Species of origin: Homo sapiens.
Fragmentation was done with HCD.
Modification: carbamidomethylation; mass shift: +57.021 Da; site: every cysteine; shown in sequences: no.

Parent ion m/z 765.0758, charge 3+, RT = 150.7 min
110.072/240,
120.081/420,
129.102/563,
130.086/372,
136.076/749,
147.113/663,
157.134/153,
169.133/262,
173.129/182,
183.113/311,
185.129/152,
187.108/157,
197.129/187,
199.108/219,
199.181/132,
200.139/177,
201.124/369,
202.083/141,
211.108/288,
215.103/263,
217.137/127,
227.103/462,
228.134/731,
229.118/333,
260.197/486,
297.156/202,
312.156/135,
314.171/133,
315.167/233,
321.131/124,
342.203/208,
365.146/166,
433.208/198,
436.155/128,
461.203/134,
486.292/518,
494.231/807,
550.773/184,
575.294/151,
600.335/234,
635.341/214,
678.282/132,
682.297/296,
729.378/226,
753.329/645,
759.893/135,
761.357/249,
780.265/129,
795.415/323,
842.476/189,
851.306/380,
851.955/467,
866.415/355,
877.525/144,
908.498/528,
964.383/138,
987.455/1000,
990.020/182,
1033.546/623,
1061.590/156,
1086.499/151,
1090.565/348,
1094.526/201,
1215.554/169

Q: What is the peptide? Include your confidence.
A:
  INSYLLAERDLYLENPEIK: 99%

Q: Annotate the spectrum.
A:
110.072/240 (?),
120.081/420 (?),
129.102/563 (y_1-H2O),
130.086/372 (y_1-NH3),
136.076/749 (imm Y),
147.113/663 (y_1),
157.134/153 (LA-CO internal),
169.133/262 (?),
173.129/182 (?),
183.113/311 (?),
185.129/152 (LA internal),
187.108/157 (?),
197.129/187 (?),
199.108/219 (PE-CO internal),
199.181/132 (?),
200.139/177 (a_2),
201.124/369 (DL-CO internal),
202.083/141 (NS internal),
211.108/288 (b_2-NH3),
215.103/263 (?),
217.137/127 (?),
227.103/462 (PE internal),
228.134/731 (b_2),
229.118/333 (DL internal),
260.197/486 (y_2),
297.156/202 (b_3-H2O),
312.156/135 (?),
314.171/133 (LAE internal),
315.167/233 (b_3),
321.131/124 (?),
342.203/208 (?),
365.146/166 (NSY internal),
433.208/198 (?),
436.155/128 (?),
461.203/134 (b_4-NH3),
486.292/518 (y_4),
494.231/807 (?),
550.773/184 (?),
575.294/151 (?),
600.335/234 (y_5),
635.341/214 (?),
678.282/132 (?),
682.297/296 (?),
729.378/226 (y_6),
753.329/645 (?),
759.893/135 (y_12++),
761.357/249 (?),
780.265/129 (?),
795.415/323 (y_13++),
842.476/189 (?),
851.306/380 (?),
851.955/467 (y_14++),
866.415/355 (?),
877.525/144 (?),
908.498/528 (y_15++),
964.383/138 (?),
987.455/1000 (?),
990.020/182 (y_16++),
1033.546/623 (y_17++),
1061.590/156 (?),
1086.499/151 (?),
1090.565/348 (y_18++),
1094.526/201 (?),
1215.554/169 (?)

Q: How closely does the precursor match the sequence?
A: Calculation gives m/z 765.0740, hence an error of +2.4 ppm.